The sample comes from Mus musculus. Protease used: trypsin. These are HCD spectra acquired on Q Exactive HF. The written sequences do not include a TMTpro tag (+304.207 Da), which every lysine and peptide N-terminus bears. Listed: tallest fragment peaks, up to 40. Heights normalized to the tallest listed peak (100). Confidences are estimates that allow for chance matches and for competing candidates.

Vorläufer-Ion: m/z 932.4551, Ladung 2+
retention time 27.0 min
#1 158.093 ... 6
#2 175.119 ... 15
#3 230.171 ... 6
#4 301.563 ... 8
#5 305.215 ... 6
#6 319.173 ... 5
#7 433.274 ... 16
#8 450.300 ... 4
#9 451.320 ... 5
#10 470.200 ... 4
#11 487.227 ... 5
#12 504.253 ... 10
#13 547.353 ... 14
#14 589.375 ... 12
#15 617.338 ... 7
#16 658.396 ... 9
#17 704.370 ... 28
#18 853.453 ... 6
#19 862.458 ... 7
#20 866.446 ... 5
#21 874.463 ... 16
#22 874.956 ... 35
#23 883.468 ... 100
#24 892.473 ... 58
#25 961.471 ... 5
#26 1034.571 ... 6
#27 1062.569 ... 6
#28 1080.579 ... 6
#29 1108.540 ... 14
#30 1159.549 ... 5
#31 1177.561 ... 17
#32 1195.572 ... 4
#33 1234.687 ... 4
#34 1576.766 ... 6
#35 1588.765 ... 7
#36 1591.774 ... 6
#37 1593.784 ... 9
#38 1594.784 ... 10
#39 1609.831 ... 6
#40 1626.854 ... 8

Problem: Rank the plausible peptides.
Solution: QRS(ph)FQESLGQGSR
Probability: 99%
Other candidates: none found

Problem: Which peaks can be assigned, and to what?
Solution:
y1 +R: 175.119
y3 +GS: 319.173
y5 +GQ: 504.253
y6 +L: 617.338
y7 +S: 704.370
y9 +QE: 961.471
y10 +F: 1108.540
b1 +Q: 433.274
b2 +R: 589.375
y1-NH3: 158.093
y5-NH3: 487.227
y11-H3PO4: 1177.561
b3-H3PO4: 658.396
b6-H3PO4: 1062.569
precursor-H3PO4++: 883.468
whole tag: 305.215

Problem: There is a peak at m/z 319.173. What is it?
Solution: m/z 319.173: y3, the last 3 residues (GSR), charge 1+.

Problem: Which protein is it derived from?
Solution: Prickle-like protein 2 (Prickle2, Q80Y24), residues 730 to 742.

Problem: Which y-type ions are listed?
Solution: y1, y3, y5, y6, y7, y9 and y10.

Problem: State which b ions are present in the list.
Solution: b1 and b2.